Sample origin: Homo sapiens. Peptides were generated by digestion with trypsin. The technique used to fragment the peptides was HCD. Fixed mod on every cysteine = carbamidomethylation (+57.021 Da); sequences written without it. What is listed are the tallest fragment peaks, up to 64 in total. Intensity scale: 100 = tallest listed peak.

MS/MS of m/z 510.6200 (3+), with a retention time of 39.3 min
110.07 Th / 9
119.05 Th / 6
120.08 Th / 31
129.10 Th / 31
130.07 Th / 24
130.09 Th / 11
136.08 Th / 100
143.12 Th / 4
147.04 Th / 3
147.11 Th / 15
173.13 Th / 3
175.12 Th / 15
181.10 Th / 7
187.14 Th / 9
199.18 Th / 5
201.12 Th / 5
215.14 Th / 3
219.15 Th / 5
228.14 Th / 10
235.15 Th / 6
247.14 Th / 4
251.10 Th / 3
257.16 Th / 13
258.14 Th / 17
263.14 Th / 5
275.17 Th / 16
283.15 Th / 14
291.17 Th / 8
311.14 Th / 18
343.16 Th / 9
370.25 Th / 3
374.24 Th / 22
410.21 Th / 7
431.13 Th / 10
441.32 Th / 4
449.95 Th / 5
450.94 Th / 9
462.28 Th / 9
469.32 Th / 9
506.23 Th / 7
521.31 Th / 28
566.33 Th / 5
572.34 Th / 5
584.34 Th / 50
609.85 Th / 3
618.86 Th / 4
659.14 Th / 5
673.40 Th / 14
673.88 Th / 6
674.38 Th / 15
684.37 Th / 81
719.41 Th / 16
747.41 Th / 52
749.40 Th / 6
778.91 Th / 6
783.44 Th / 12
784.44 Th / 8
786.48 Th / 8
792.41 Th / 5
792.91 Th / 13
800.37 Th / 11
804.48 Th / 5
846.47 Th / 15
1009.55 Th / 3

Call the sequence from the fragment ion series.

The precursor, m/z 510.6200 with charge state 3+, has neutral mass 1528.838 Da.

The y ions, taken from the C-terminus, build up from water plus a proton (19.018):
y1 147.11: +128.09 = K
y2 275.17: +128.06 = Q
y3 374.24: +99.07 = V
y4 521.31: +147.07 = F
y5 684.37: +163.06 = Y
y6 783.44: +99.07 = V
From: last y ion; to: whole peptide (MH+); difference: 746.41 = an unresolved gap

b ladder, starting at 1.007 for a proton, read from the N-terminus:
b ion 370.25: +369.24 = an unresolved gap
b ion 469.32: +99.07 = V
b ion 584.34: +115.02 = D
b ion 747.41: +163.07 = Y
b ion 846.47: +99.06 = V
b ion 1009.55: +163.08 = Y

These steps get as far as [369.24]VDYVYFVQK, leaving the gaps open.

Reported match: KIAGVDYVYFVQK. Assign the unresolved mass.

The gap of 369.24 is KIAG, calculated 369.238.
Whole peptide: calculated 1528.829 Da, measured 1528.838.

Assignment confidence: 99%
Peaks accounted for: 147.11 is y1, 275.17 is y2, 374.24 is y3, 521.31 is y4, 684.37 is y5, 783.44 is y6, 370.25 is b4, 469.32 is b5, 584.34 is b6, 747.41 is b7, 846.47 is b8, 1009.55 is b9, 129.10 is y1-H2O, 130.09 is y1-NH3, 257.16 is y2-H2O, 258.14 is y2-NH3, 566.33 is b6-H2O, 441.32 is a5, 719.41 is a7, 219.15 is internal FV-CO, 228.14 is internal VQ, 235.15 is internal YV-CO, 247.14 is internal FV, 263.14 is internal YV, 283.15 is internal YF-CO, 311.14 is internal YF, 343.16 is internal AGVD, 410.21 is internal VYF, 120.08 is immonium F, 136.08 is immonium Y